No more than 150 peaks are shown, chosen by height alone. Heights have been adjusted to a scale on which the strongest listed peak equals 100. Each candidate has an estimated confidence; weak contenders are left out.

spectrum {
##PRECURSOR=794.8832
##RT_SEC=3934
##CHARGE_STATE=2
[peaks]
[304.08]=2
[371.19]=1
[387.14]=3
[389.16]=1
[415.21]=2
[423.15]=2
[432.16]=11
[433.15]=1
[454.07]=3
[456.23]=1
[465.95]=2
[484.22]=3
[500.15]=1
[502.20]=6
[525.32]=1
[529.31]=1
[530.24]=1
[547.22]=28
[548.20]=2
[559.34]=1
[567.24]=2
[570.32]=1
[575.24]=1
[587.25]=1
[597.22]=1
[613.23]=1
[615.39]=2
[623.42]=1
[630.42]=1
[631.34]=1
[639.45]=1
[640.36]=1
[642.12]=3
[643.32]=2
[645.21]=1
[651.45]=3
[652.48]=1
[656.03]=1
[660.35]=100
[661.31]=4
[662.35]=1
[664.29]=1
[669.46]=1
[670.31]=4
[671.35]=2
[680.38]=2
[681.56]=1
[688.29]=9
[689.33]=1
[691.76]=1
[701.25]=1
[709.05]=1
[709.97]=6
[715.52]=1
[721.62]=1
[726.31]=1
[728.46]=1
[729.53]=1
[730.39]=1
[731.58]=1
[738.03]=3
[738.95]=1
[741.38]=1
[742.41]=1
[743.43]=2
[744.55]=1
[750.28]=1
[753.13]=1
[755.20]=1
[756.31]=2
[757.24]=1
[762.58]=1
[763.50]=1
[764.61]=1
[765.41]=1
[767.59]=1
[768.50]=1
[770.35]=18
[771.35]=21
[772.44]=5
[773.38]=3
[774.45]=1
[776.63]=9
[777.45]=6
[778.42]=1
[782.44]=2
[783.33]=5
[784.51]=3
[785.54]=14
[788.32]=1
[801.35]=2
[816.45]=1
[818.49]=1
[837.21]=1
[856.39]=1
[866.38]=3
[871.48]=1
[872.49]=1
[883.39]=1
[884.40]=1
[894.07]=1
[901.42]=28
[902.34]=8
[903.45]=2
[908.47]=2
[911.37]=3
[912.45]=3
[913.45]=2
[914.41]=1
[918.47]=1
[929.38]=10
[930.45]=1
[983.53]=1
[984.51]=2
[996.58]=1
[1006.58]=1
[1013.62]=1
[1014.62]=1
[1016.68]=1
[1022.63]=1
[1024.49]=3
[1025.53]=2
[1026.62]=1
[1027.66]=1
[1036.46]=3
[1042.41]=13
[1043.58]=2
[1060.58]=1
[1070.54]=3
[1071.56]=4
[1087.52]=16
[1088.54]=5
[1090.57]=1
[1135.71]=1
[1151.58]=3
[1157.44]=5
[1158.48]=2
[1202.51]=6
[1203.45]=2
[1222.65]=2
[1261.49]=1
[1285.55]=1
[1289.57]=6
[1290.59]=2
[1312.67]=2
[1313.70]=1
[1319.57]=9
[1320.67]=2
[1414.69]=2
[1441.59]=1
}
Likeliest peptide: LGESDWLQIDQER, 99%
Elemental formula: C68H105N19O25 | Calculated monoisotopic mass: 1587.7529 Da | Precursor error: -0.7 ppm | Explained intensity: 67% | Observed mass: 1587.752 Da | Residues the ladder does not order: L1-G2, L7-Q8, Q11-E12
Assigned peaks: 387.14 [b4]; 432.16 [y3]; 433.15 [y3 M+1]; 484.22 [b5-H2O]; 502.20 [b5]; 547.22 [y4]; 548.20 [y4 M+1]; 660.35 [y5]; 661.31 [y5 M+1]; 670.31 [b6-H2O]; 671.35 [b6-H2O M+1]; 688.29 [b6]; 689.33 [b6 M+1]; 709.97 [y11 2+]; 770.35 [y6-H2O]; 771.35 [y6-NH3]; 772.44 [y6-NH3 M+1]; 783.33 [b7-H2O]; 785.54 [precursor-H2O 2+]; 901.42 [y7]; 902.34 [y7 M+1]; 911.37 [b8-H2O]; 912.45 [b8-NH3]; 913.45 [b8-NH3 M+1]; 929.38 [b8]; 930.45 [b8 M+1]; 1024.49 [b9-H2O]; 1042.41 [b9]; 1043.58 [b9 M+1]; 1070.54 [y8-NH3]; 1087.52 [y8]; 1088.54 [y8 M+1]; 1157.44 [b10]; 1158.48 [b10 M+1]; 1202.51 [y9]; 1203.45 [y9 M+1]; 1289.57 [y10]; 1290.59 [y10 M+1]; 1414.69 [b12]

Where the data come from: The digesting enzyme was trypsin. Acquisition: CID on LTQ Orbitrap Velos. Fragments were measured at unit resolution, so match them within 0.5 m/z.